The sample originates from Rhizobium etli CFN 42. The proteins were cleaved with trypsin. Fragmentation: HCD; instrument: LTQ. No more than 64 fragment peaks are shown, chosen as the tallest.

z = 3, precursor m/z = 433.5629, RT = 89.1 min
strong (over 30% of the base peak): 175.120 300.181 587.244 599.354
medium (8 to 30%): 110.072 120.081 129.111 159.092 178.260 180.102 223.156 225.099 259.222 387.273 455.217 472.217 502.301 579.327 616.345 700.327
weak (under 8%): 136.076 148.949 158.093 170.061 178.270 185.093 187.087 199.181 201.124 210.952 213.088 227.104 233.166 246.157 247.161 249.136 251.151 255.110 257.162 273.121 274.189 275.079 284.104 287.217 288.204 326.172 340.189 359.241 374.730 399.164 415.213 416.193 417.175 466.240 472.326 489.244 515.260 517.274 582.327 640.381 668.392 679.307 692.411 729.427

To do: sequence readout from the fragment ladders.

Precursor record: m/z 433.5629 | charge 3+ | neutral mass 1297.667 Da.

Here is the y series, read from the C-terminus and starting from water plus a proton (19.018):
y1 175.120: +156.102 = R
y2 274.189: +99.069 = V
y3 387.273: +113.084 = L/I
y4 502.301: +115.028 = D
y5 599.354: +97.053 = P
From the final y ion to the full peptide (MH+): 699.32 = an open gap

b series, read from the N-terminus, starting from a proton (1.007):
b? 472.217: +471.210 = an open gap
b? 587.244: +115.027 = D
b? 700.327: +113.083 = L/I

Combined: <gap 471.210>DLPDLVR. These steps give only the mass of each gap. L = Leu or Ile.

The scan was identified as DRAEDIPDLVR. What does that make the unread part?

471.210 = DRAE (calculated 471.208)
The peptide's calculated mass is 1297.663 Da.

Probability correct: 99%
Annotation:
- y1-NH3, 158.093
- y1, 175.120
- internal-PD-CO, 185.093
- internal-PD, 213.088
- b2-NH3, 255.110
- y2-NH3, 257.162
- y2, 274.189
- y5++, 300.181
- internal-DIP, 326.172
- y3, 387.273
- internal-EDIP, 455.217
- b4, 472.217
- y4, 502.301
- y5-NH3, 582.327
- b5, 587.244
- y5, 599.354
- b6, 700.327